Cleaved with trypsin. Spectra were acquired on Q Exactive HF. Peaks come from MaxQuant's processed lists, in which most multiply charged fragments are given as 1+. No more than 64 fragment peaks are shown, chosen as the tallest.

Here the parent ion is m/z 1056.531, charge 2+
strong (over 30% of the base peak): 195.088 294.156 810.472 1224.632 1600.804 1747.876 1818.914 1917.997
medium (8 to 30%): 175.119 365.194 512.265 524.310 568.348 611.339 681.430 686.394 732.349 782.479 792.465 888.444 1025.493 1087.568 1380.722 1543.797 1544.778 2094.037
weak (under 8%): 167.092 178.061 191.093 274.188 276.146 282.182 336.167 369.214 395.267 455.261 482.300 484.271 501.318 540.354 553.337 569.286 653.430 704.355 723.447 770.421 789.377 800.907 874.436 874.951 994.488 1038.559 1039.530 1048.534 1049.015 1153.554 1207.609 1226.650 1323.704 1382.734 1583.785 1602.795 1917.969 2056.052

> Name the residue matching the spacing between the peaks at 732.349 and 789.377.
The residue matching the gap of 57.028 is glycine (G), residue mass 57.021.

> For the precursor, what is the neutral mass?
It comes to 2111.047 Da, via (m/z − 1.00728) × 2.

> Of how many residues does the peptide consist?
19 residues.

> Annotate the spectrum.
175.119 -> y(1) +R | 274.188 -> y(2) +V | 501.318 -> y(4) +NL | 686.394 -> y(6) +GQ | 1087.568 -> y(9) +QC[Carbamidomethyl]L | 1224.632 -> y(10) +H | 1323.704 -> y(11) +V | 1380.722 -> y(12) +G | 1543.797 -> y(13) +Y | 1600.804 -> y(14) +G | 800.907 -> y(14)(2+) | 1747.876 -> y(15) +F | 874.436 -> y(15)(2+) | 1818.914 -> y(16) +A | 1917.969 -> y(17) +V | 195.088 -> b(2) +GH | 294.156 -> b(3) +V | 365.194 -> b(4) +A | 512.265 -> b(5) +F | 569.286 -> b(6) +G | 732.349 -> b(7) +Y | 789.377 -> b(8) +G | 888.444 -> b(9) +V | 1025.493 -> b(10) +H | 1153.554 -> b(11) +Q | 1207.609 -> y(10)-NH3 | 1583.785 -> y(14)-NH3 | 276.146 -> b(3)-H2O | 167.092 -> a(2) | 484.271 -> a(5) | 704.355 -> a(7) | 455.261 -> internal QNLV

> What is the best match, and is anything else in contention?
GHVAFGYGVHQC[Carbamidomethyl]LGQNLVR (confident)

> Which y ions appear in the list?
y1, y2, y4, y6, y9, y10, y11, y12, y13, y14, y15, y16 and y17.

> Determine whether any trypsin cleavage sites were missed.
No.

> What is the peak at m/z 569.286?
That peak, m/z 569.286, is b(6): the first 6 residues (GHVAFG), charge 1+.

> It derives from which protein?
Pentalenic acid synthase (SRIMR7_01710, A0ABY3YSC3), residues 358 to 376.